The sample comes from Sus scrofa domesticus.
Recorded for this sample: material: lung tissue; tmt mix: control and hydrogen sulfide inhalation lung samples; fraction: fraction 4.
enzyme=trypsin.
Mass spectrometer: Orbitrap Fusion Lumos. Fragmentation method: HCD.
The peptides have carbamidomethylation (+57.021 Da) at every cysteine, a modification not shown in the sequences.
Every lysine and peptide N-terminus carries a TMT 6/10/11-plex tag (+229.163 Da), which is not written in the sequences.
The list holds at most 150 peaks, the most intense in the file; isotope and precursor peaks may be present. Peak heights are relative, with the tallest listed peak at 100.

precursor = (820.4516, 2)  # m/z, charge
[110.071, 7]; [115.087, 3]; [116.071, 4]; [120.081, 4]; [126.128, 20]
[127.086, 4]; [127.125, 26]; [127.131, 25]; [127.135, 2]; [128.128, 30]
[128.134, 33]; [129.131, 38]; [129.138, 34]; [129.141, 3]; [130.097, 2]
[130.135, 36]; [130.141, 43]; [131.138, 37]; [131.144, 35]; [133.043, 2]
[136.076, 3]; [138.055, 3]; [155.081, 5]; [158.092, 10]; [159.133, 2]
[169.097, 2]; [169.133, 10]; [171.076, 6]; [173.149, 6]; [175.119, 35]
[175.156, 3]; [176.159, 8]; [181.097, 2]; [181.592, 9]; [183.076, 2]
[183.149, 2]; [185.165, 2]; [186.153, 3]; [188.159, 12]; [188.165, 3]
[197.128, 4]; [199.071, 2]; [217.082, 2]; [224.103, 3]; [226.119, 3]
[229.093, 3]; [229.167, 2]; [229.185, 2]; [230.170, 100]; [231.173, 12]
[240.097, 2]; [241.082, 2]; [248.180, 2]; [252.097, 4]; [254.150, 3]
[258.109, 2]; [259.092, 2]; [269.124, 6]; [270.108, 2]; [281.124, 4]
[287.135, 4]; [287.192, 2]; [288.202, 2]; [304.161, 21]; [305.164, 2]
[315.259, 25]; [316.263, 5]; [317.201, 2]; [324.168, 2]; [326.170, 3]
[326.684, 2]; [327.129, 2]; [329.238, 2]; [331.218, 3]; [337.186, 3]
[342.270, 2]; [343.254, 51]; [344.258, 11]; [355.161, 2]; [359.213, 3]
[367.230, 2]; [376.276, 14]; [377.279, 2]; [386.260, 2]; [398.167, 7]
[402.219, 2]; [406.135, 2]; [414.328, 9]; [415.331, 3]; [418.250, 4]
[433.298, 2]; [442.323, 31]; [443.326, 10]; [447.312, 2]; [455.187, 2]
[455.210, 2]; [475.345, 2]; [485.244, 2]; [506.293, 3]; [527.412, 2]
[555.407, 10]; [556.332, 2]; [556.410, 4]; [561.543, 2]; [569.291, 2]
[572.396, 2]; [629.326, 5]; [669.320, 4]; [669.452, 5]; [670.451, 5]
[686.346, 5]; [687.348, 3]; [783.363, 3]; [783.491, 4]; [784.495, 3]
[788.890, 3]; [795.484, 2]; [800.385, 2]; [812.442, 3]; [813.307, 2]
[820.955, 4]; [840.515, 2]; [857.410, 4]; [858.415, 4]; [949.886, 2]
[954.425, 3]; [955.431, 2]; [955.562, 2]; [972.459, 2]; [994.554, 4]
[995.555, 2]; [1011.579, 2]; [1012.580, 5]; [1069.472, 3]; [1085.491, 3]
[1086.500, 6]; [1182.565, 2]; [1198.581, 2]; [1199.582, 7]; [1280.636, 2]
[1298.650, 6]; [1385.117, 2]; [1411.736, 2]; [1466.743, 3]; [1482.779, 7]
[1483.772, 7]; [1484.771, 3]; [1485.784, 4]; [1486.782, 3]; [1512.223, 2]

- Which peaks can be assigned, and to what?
  reporter ion at 126.128, reporter ion at 127.125, reporter ion at 127.131, reporter ion at 127.135, reporter ion at 128.128, reporter ion at 128.134, reporter ion at 129.131, reporter ion at 129.138, reporter ion at 129.141, reporter ion at 130.135, reporter ion at 130.141, reporter ion at 131.138, reporter ion at 131.144, y1-NH3 at 158.092, y1 at 175.119, int. GNG at 229.093, cleaved tag at 230.170, cleaved tag M+1 at 231.173, int. GPV at 254.150, int. NGP at 269.124, y2-NH3 at 287.135, y2 at 304.161, y2 M+1 at 305.164, a1 at 315.259, a1 M+1 at 316.263, int. PVE at 326.170, b1 at 343.254, b1 M+1 at 344.258, a2 at 414.328, a2 M+1 at 415.331, b2 at 442.323, b2 M+1 at 443.326, int. PVEE at 455.210, a3 at 527.412, b3 at 555.407, b3 M+1 at 556.410, y5 at 629.326, y6-NH3 at 669.320, b4 at 669.452, b4 M+1 at 670.451, y6 at 686.346, y6 M+1 at 687.348, y7-NH3 at 783.363, b5 at 783.491, b5 M+1 at 784.495, y7 at 800.385, b6 at 840.515, y8 at 857.410, y8 M+1 at 858.415, y9-NH3 at 954.425, y9-NH3 M+1 at 955.431, b8-NH3 at 994.554, b8-NH3 M+1 at 995.555, b8 at 1011.579, y10 at 1085.491, y11 at 1198.581

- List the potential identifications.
  LVINNGNGPVEER
Estimated probability: 99%
Close rivals: none found

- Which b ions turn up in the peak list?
  b1, b2, b3, b4, b5, b6 and b8.

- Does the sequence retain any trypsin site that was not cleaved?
  None were missed.